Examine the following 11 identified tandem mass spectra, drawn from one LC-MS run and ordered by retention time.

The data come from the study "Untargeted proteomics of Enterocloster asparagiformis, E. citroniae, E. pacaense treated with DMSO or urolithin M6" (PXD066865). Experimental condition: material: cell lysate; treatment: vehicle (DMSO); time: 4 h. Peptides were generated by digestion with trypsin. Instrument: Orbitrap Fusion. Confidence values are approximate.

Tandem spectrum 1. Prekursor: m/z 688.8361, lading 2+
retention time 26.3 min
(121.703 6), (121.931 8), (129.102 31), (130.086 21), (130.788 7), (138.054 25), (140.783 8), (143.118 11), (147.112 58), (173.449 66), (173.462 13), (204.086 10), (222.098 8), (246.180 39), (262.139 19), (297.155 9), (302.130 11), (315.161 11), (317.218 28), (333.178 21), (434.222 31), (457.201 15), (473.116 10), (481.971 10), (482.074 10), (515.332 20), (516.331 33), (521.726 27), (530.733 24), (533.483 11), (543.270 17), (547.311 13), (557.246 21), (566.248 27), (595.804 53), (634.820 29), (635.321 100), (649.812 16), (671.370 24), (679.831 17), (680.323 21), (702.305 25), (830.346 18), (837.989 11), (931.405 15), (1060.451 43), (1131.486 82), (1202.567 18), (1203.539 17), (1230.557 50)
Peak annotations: 147.11: y1; 246.18: y2; 317.22: y3; 547.31: y5; 595.80: y10^2; 702.31: b6; 931.41: b8; 1060.45: b9; 530.73: b9^2; 1131.49: b10; 566.25: b10^2; 1230.56: b11; 129.10: y1-H2O; 130.09: y1-NH3; 457.20: b8-H2O^2; 521.73: b9-H2O^2; 557.25: b10-H2O^2; 1202.57: a11; 679.83: prec-H2O^2; 680.32: prec-NH3^2
Rank 1: ADRTEEQTEAVK
Est. probability: 0.99
Also possible: none found
Modified residues: none
Matched intensity: 52%
Cleavages seen: 7 of 11
From protein: ABC transporter, solute-binding protein (CLOSTASPAR_02618, C0D037)
Taxon: [Clostridium] asparagiforme

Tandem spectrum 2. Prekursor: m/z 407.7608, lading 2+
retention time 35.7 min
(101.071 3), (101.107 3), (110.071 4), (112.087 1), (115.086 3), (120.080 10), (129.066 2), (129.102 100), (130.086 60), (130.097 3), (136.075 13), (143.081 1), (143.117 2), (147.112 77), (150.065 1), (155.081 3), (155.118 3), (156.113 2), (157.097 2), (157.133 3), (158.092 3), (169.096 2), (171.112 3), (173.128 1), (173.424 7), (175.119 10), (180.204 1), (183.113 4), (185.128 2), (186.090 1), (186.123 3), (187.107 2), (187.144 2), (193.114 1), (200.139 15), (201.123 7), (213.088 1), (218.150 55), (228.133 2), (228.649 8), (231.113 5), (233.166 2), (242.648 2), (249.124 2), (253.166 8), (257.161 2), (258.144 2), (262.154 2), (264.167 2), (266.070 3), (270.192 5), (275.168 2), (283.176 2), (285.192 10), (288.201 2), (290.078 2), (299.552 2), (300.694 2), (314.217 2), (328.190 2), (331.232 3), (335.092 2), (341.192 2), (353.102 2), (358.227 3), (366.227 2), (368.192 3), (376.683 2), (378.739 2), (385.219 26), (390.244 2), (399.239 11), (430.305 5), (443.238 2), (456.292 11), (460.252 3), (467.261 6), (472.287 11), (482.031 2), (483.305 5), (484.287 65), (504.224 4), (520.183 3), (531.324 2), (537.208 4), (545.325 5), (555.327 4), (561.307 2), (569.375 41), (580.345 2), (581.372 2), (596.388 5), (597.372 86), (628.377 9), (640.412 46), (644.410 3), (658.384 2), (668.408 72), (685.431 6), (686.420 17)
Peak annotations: 147.11: y1; 218.15: y2; 331.23: y3; 430.31: y4; 545.33: y5; 270.19: b2; 385.22: b3; 484.29: b4; 242.65: b4^2; 597.37: b5; 668.41: b6; 129.10: y1-H2O; 130.09: y1-NH3; 200.14: y2-H2O; 201.12: y2-NH3; 253.17: b2-NH3; 368.19: b3-NH3; 467.26: b4-NH3; 580.35: b5-NH3; 456.29: a4; 569.38: a5; 640.41: a6; 157.13: internal IA-CO; 185.13: internal IA; 101.11: imm. K; 112.09: imm. R-NH3
Rank 1: LRDVIAK
Est. probability: 0.98
Also possible: none found
Modified residues: none
Matched intensity: 73%
Cleavages seen: 5 of 6

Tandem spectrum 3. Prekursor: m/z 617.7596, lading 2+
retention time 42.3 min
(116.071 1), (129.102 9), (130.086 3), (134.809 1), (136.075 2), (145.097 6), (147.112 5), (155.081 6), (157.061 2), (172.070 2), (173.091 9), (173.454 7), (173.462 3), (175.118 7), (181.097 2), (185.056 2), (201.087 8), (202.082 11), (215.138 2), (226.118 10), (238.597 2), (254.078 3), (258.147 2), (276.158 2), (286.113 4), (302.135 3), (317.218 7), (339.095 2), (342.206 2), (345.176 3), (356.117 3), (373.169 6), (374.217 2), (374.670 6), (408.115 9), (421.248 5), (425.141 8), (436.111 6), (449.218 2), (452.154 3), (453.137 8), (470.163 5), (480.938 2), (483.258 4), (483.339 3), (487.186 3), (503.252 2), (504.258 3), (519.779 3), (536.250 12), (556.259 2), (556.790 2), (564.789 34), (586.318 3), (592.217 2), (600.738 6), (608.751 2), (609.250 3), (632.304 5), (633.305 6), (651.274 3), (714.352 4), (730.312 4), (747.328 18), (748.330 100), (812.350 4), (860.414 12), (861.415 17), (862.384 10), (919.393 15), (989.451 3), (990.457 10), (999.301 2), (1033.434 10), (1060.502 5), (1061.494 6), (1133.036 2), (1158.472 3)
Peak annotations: 175.12: y1; 449.22: y3; 536.25: y4; 651.27: y5; 748.33: y6; 374.67: y6^2; 919.39: y8; 1033.43: y9; 202.08: b2; 487.19: b5; 730.31: y6-H2O; 185.06: b2-NH3; 356.12: b4-NH3; 470.16: b5-NH3; 608.75: prec-H2O^2; 609.25: prec-NH3^2; 286.11: internal NNG
Rank 1: SNNGNPDSC[+58.0055]LR
Est. probability: 0.90
Also possible: none found
From protein: Inosine monophosphate cyclohydrolase (ABID13_005388, A0A3E2VGF2)
Taxon: Enterocloster citroniae
Probable co-eluting peptide: ATAEIDEEQAR/2 at m/z 616.79, with 173.09: b2; 373.17: b4; 374.22: y3; 747.33: y6; 860.41: y7; 989.45: y8

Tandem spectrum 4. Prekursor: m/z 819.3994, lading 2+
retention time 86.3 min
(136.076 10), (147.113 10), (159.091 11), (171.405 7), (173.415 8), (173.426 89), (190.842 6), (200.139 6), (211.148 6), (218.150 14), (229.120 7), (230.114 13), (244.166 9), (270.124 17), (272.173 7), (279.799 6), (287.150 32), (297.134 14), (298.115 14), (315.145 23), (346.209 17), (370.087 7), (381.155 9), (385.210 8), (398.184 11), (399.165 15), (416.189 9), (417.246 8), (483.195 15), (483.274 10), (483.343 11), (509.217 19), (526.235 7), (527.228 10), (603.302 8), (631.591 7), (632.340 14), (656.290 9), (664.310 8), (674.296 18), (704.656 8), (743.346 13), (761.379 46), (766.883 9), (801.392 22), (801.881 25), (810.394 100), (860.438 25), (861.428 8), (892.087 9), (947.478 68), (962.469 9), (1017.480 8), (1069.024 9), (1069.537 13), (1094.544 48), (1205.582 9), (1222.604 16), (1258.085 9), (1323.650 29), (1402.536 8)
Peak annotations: 147.11: y1; 218.15: y2; 346.21: y4; 417.25: y5; 632.34: y7; 761.38: y8; 860.44: y9; 947.48: y10; 1094.54: y11; 1222.60: y12; 1323.65: y13; 315.15: b2; 416.19: b3; 200.14: y2-H2O; 1205.58: y12-NH3; 297.13: b2-H2O; 298.12: b2-NH3; 398.18: b3-H2O; 399.17: b3-NH3; 526.24: b4-H2O; 527.23: b4-NH3; 674.30: b5-NH3; 287.15: a2; 810.39: prec-H2O^2; 229.12: internal VE; 230.11: internal TQ; 159.09: imm. W
Rank 1: QWTQFSVENTAGAAK
Est. probability: 0.99
Also possible: none found
Modified residues: none
Matched intensity: 58%
Cleavages seen: 11 of 14

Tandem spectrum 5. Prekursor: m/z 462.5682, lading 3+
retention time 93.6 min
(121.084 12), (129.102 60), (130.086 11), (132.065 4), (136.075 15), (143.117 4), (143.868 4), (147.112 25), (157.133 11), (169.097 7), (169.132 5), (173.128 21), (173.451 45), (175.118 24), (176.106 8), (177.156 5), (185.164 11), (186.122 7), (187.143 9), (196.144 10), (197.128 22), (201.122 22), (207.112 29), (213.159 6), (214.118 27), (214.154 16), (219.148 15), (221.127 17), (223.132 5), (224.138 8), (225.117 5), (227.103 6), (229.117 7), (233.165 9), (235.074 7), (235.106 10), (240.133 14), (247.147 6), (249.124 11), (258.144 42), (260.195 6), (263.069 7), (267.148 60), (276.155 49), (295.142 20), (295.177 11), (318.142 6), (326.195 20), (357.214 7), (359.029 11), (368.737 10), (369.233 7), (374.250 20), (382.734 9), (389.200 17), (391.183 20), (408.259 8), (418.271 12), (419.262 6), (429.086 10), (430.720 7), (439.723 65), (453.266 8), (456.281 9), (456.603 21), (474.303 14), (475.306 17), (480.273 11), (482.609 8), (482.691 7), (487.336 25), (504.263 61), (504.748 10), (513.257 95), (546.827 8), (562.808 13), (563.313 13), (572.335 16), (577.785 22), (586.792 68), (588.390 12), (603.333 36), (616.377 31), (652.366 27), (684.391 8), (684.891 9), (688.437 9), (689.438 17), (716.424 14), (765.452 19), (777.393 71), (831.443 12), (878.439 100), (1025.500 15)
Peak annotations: 175.12: y1; 374.25: y3; 487.34: y4; 616.38: y5; 777.39: y6; 389.20: y6^2; 878.44: y7; 439.72: y7^2; 1025.50: y8; 513.26: y8^2; 586.79: y9^2; 214.12: b3; 430.72: y7-H2O^2; 504.75: y8-NH3^2; 577.79: y9-H2O^2; 186.12: a3
Rank 1: GGVFFTC[+58.0055]ELAKR
Est. probability: 0.90
Also possible: none found

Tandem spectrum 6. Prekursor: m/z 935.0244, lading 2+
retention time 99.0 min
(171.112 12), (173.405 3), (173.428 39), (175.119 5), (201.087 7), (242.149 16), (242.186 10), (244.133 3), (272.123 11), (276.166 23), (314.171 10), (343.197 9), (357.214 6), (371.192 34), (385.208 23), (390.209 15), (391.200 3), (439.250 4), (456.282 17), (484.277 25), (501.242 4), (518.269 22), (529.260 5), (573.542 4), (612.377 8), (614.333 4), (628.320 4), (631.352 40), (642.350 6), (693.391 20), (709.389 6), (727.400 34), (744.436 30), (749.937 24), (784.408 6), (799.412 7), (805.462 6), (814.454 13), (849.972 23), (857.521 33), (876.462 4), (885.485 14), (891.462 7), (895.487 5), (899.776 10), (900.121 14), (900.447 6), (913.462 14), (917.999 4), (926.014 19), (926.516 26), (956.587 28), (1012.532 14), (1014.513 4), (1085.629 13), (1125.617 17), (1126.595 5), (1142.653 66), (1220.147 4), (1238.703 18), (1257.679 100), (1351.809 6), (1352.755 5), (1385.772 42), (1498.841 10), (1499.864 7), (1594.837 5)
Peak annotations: 175.12: y1; 276.17: y2; 390.21: y3; 518.27: y4; 631.35: y5; 744.44: y6; 857.52: y7; 956.59: y8; 1085.63: y9; 1142.65: y10; 1257.68: y11; 1385.77: y12; 693.39: y12^2; 749.94: y13^2; 814.45: y14^2; 849.97: y15^2; 885.49: y16^2; 171.11: b2; 242.15: b3; 371.19: b4; 484.28: b5; 612.38: b6; 727.40: b7; 913.46: b9; 1012.53: b10; 1125.62: b11; 1238.70: b12; 501.24: y4-NH3; 709.39: b7-H2O; 343.20: a4; 456.28: a5; 926.01: prec-H2O^2; 926.52: prec-NH3^2; 201.09: internal AE; 242.19: internal LK; 272.12: internal AAE; 314.17: internal AEL; 357.21: internal LKD; 385.21: internal AAEL
Rank 1: VAAELKDGEVLLLQNTR
Est. probability: 0.99
Also possible: none found
Modified residues: none
Matched intensity: 81%
Cleavages seen: 16 of 16

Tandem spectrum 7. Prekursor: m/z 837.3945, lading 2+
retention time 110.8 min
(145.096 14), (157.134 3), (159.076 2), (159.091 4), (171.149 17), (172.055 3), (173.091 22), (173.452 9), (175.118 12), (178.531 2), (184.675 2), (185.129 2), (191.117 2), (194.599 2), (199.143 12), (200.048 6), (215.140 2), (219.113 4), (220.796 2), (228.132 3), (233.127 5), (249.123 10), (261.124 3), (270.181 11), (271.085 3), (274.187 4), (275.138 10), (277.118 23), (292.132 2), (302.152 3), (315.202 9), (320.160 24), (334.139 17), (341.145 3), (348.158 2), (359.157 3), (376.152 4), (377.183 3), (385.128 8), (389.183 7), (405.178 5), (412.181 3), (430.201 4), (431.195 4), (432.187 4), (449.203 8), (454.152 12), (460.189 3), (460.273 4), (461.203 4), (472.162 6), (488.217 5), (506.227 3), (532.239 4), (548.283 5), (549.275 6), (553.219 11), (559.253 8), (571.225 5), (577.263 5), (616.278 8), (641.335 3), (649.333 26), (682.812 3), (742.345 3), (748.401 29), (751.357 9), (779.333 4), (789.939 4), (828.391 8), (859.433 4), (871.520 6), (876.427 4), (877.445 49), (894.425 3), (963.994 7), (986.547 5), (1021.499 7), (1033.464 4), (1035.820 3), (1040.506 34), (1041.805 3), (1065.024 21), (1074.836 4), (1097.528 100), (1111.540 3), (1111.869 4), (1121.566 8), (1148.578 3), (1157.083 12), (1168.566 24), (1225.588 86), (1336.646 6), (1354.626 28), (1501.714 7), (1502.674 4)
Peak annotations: 175.12: y1; 274.19: y2; 548.28: y4; 649.33: y5; 748.40: y6; 877.45: y7; 1040.51: y8; 1097.53: y9; 549.28: y9^2; 1168.57: y10; 1225.59: y11; 1354.63: y12; 1501.71: y13; 751.36: y13^2; 173.09: b2; 320.16: b3; 449.20: b4; 506.23: b5; 577.26: b6; 859.43: y7-H2O; 742.35: y13-H2O^2; 302.15: b3-H2O; 431.20: b4-H2O; 488.22: b5-H2O; 559.25: b6-H2O; 616.28: b7-H2O; 779.33: b8-H2O; 145.10: a2; 828.39: prec-H2O^2; 191.12: internal AF-CO; 219.11: internal AF; 249.12: internal FE-CO; 277.12: internal FE; 334.14: internal FEG; 348.16: internal AFE; 376.15: internal TC[+58.0055]L; 405.18: internal AFEG
Rank 1: TAFEGAGYEVTC[+58.0055]LVR
Est. probability: 0.90
Also possible: none found
From protein: Sirohydrochlorin cobaltochelatase (WMQ36_07010, A0ABV1D2X9)
Taxon: Enterocloster hominis

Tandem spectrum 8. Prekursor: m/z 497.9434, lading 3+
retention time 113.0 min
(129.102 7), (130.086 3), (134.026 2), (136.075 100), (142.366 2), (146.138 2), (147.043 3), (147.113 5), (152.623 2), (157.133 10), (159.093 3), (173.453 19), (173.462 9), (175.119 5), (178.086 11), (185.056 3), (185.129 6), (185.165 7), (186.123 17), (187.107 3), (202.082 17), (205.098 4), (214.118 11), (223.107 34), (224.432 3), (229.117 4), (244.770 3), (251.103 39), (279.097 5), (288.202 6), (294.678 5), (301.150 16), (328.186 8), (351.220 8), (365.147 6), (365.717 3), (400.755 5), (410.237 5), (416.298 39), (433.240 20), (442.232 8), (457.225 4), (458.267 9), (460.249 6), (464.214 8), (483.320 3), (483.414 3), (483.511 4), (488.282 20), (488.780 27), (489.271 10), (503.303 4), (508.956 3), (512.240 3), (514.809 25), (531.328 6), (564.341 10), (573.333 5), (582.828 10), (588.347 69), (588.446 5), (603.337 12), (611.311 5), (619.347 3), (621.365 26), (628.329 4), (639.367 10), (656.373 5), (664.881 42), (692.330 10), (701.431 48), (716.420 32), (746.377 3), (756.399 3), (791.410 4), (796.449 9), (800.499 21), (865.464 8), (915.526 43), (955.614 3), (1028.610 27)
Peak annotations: 147.11: y1; 416.30: y3; 531.33: y4; 588.35: y5; 294.68: y5^2; 701.43: y6; 351.22: y6^2; 800.50: y7; 400.76: y7^2; 915.53: y8; 458.27: y8^2; 1028.61: y9; 514.81: y9^2; 564.34: y10^2; 621.37: y11^2; 664.88: y12^2; 251.10: b2; 365.15: b3; 464.21: b4; 692.33: b6; 129.10: y1-H2O; 130.09: y1-NH3; 656.37: y12-NH3^2; 223.11: a2; 186.12: internal NV-CO; 202.08: internal SN; 214.12: internal NV; 229.12: internal LD; 301.15: internal SNV; 328.19: internal VLD; 442.23: internal NVLD; 136.08: imm. Y
Rank 1: YSNVLDVIGDLRK
Est. probability: 0.99
Also possible: none found
Modified residues: none
Matched intensity: 67%
Cleavages seen: 11 of 12

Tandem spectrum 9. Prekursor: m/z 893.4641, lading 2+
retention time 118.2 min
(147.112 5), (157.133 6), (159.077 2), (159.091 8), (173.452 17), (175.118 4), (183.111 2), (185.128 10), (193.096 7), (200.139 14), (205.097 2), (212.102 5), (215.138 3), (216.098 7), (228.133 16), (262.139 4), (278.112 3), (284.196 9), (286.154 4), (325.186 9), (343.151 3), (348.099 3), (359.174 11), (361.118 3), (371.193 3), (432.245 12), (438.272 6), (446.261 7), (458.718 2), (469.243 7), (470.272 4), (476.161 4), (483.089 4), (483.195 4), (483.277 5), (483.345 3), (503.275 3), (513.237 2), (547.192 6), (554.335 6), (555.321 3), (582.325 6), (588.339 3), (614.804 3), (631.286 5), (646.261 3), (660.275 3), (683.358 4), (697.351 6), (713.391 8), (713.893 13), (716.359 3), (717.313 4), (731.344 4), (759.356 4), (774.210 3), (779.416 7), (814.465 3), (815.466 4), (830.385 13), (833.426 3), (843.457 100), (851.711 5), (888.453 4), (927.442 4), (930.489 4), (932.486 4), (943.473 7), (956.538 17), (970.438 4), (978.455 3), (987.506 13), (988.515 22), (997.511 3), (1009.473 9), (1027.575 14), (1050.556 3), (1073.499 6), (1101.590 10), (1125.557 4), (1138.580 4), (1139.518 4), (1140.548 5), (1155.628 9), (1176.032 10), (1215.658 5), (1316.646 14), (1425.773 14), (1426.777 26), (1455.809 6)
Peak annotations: 147.11: y1; 262.14: y2; 446.26: y4; 588.34: y6; 843.46: y9; 956.54: y10; 1027.58: y11; 1155.63: y12; 1316.65: y13; 185.13: b2; 284.20: b3; 470.27: b4; 631.29: b5; 759.36: b6; 830.39: b7; 943.47: b8; 157.13: a2; 361.12: internal C[+58.0055]QA; 371.19: internal AAID; 469.24: internal PGTAAA; 476.16: internal WC[+58.0055]Q; 547.19: internal WC[+58.0055]QA; 159.09: imm. W
Rank 1: AIVWC[+58.0055]QAIPGTAAAIDK
Est. probability: 0.90
Also possible: none found
From protein: DUF3798 domain-containing protein (ABID13_000408, A0AA41K483)
Taxon: Enterocloster citroniae

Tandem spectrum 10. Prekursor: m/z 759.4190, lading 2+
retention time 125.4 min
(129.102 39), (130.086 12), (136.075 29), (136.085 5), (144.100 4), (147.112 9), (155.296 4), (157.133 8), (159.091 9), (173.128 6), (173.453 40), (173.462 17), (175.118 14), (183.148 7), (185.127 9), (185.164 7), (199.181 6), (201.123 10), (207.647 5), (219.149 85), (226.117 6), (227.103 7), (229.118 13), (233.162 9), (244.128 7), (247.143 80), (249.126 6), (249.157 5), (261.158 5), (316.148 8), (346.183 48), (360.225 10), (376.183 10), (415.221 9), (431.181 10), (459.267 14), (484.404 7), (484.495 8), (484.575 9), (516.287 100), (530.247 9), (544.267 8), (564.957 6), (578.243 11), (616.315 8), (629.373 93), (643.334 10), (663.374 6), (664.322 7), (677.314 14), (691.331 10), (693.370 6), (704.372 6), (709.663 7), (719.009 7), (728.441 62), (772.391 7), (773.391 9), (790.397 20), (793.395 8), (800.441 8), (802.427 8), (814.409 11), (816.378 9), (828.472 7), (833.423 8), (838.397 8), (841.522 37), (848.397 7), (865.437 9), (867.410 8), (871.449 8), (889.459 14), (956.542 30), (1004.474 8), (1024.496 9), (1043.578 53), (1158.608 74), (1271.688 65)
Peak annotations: 175.12: y1; 346.18: y3; 459.27: y4; 516.29: y5; 629.37: y6; 728.44: y7; 841.52: y8; 956.54: y9; 1043.58: y10; 1158.61: y11; 1271.69: y12; 247.14: b2; 360.23: b3; 677.31: b6; 790.40: b7; 889.46: b8; 544.27: b5-H2O; 772.39: b7-H2O; 871.45: b8-H2O; 219.15: a2; 201.12: internal LD-CO; 229.12: internal LD; 233.16: internal FL-CO; 261.16: internal FL; 316.15: internal LDS; 376.18: internal FLD; 415.22: internal SDLV
Rank 1: VFLDSDLVIGIGNR
Est. probability: 0.99
Also possible: none found
Modified residues: none
Matched intensity: 65%
Cleavages seen: 11 of 13
From protein: Thiamine pyrophosphate-binding protein (WMQ36_17180, A0ABV1DAC0)
Taxon: Enterocloster hominis

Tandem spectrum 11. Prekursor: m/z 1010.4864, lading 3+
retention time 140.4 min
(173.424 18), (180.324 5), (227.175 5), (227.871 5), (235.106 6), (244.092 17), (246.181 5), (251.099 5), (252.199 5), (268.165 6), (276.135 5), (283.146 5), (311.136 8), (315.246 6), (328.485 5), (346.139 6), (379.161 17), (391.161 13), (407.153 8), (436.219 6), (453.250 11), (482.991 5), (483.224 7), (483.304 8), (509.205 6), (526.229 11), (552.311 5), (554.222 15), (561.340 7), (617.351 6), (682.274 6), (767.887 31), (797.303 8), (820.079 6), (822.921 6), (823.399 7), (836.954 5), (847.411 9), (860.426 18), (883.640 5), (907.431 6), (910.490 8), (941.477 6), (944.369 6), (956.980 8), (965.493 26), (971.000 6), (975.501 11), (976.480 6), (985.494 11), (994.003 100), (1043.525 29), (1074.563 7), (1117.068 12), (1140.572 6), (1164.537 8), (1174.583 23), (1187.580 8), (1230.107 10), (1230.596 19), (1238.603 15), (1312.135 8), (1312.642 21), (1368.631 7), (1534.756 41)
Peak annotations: 246.18: y2; 617.35: y5; 847.41: y7; 975.50: y8; 1074.56: y9; 1534.76: y13; 767.89: y13^2; 860.43: y15^2; 965.49: y17^2; 994.00: y18^2; 1043.53: y19^2; 1117.07: y20^2; 1174.58: y21^2; 1238.60: y22^2; 1312.14: y23^2; 244.09: b3; 407.15: b4; 554.22: b5; 682.27: b6; 797.30: b7; 944.37: b8; 822.92: y14-H2O^2; 823.40: y14-NH3^2; 956.98: y17-NH3^2; 985.49: y18-NH3^2; 1230.11: y22-NH3^2; 379.16: a4; 526.23: a5; 268.17: internal GPL; 276.14: internal FQ; 311.14: internal YF; 391.16: internal FQD; 1312.64: y23^2+i
Rank 1: AGDYFQDFVGPLGQPSEFVKDDLEEVK
Est. probability: 0.99
Also possible: none found
Modified residues: none
Matched intensity: 70%
Cleavages seen: 15 of 26
From protein: Oxidoreductase NAD-binding domain protein (CLOSTASPAR_01802, C0CXS7)
Taxon: [Clostridium] asparagiforme